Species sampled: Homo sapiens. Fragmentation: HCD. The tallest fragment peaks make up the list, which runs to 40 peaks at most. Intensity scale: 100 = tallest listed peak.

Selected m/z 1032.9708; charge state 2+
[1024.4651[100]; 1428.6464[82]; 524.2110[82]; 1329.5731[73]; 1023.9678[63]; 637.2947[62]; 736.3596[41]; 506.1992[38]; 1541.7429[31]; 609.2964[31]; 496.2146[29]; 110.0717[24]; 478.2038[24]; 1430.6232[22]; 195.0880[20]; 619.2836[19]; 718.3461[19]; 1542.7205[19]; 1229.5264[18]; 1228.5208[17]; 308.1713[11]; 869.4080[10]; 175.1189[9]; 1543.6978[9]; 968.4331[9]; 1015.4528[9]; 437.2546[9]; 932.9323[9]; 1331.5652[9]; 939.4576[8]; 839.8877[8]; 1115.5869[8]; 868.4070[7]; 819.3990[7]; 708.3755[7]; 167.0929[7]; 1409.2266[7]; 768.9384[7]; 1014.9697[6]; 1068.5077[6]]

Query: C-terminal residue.
Arginine [R].

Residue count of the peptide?
It contains 18 residues.

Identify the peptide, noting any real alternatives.
EAEGHIVTC[Carbamidomethyl]ETNTGEVYR
Chance of being right: 99%
Close rivals: none in contention

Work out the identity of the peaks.
imm. H = 110.0717, internal-GH-CO = 167.0929, y1 = 175.1189, internal-GH = 195.0880, internal-GHI = 308.1713, y3 = 437.2546, a5 = 496.2146, b5-H2O = 506.1992, b5 = 524.2110, a6 = 609.2964, b6-H2O = 619.2836, b6 = 637.2947, b7-H2O = 718.3461, b7 = 736.3596, b8-H2O = 819.3990, y14²⁺ = 839.8877, y15²⁺ = 868.4070, y16²⁺ = 932.9323, y8 = 939.4576, y17²⁺ = 968.4331, parent-H2O²⁺ = 1023.9678, parent-NH3²⁺ = 1024.4651, y9 = 1068.5077, y10 = 1228.5208, y10 M+1 = 1229.5264, y11 = 1329.5731, y12 = 1428.6464, y13 = 1541.7429

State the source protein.
Small nuclear ribonucleoprotein Sm D3 (SNRPD3, P62318), residues 12 to 29.

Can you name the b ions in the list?
b5, b6 and b7.

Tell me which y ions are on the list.
y1, y3, y8, y9, y10, y11, y12, y13, y14, y15, y16 and y17.

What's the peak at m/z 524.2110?
That's b5 at m/z 524.2110, in other words the first 5 residues (EAEGH), charge 1+.